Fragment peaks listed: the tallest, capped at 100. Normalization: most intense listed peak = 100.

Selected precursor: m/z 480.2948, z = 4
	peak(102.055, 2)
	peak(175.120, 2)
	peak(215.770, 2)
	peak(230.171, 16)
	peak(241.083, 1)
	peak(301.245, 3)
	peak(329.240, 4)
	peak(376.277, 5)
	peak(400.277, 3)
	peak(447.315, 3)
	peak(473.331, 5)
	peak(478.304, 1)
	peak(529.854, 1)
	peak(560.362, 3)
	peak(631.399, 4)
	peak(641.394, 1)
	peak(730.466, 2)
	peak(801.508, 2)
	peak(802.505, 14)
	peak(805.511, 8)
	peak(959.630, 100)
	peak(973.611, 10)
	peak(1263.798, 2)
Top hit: EK[TMT6plex]EK[TMT6plex]LQQEAK[TMT6plex] 85%
Monoisotopic mass: 1917.1504 Da
Precursor error: -0.1 ppm
Protein: Plectin (PLEC, Q15149)
Protein positions: 2595-2604
Organism: Homo sapiens
Neutral mass: 1917.150 Da
Residues the ladder does not order: E1-K4, L5-E8
Annotation:
102.06,a1
230.17,tag ion
376.28,y1
447.32,y2
478.30,b4-H2O 2+
973.61,b4

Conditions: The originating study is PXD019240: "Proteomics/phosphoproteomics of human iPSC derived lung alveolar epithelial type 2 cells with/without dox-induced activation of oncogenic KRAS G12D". The sample material stems from Homo sapiens. Sample conditions: strain: iPSC line with NKX2-1 GFP and SFTPC tdTomato reporters; material: iPSC-derived alveolar epithelial type 2 cells; genotype: doxycycline-inducible KRAS G12D in AAVS1; extract: whole proteome; tmt mix: doxycycline vs vehicle. The proteins were cleaved with trypsin. Spectrometer: Q Exactive HF-X. Processing: isotope clusters collapsed and converted to charge 1; other peaks left as measured.